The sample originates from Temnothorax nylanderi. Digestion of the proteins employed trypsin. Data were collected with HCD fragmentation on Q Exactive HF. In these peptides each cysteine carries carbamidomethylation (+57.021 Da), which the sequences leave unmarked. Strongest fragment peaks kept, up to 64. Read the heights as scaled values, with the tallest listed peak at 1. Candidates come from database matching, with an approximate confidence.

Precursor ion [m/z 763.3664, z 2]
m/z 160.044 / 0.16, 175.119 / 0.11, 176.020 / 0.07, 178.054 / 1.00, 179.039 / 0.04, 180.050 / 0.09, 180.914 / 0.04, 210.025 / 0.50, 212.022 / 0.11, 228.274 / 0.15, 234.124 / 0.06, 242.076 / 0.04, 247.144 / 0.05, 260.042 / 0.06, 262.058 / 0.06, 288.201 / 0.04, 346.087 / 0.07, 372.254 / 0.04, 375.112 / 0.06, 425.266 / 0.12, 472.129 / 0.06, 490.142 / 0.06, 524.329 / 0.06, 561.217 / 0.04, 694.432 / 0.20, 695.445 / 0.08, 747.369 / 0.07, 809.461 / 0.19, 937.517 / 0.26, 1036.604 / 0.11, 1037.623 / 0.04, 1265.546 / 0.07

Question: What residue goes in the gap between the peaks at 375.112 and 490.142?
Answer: Gap of 115.030 observed, consistent with residue mass 115.027 for aspartate (D).

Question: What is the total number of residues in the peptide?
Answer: Peptide length = 14 residues.

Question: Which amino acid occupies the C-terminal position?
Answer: It is arginine (R).

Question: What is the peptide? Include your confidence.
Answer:
1. GSDDDVQDGLVHIR (very strong, 99%)

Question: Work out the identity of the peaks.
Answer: y1+ at 175.119; b3-H2O+ at 242.076; y2+ at 288.201; internal DDD at 346.087; b4+ at 375.112; y3+ at 425.266; b5-H2O+ at 472.129; b5+ at 490.142; y4+ at 524.329; y6+ at 694.432; y7+ at 809.461; y8+ at 937.517; y9+ at 1036.604

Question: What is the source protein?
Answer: Eukaryotic translation initiation factor eIF1 (LOC112458172, A0A6J1Q965, Temnothorax curvispinosus), residues 18 to 31.

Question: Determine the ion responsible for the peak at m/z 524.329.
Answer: It is y4+ at m/z 524.329: the last 4 residues (VHIR), charge 1+.

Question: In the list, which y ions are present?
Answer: y1, y2, y3, y4, y6, y7, y8 and y9.

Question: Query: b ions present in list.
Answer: b4 and b5.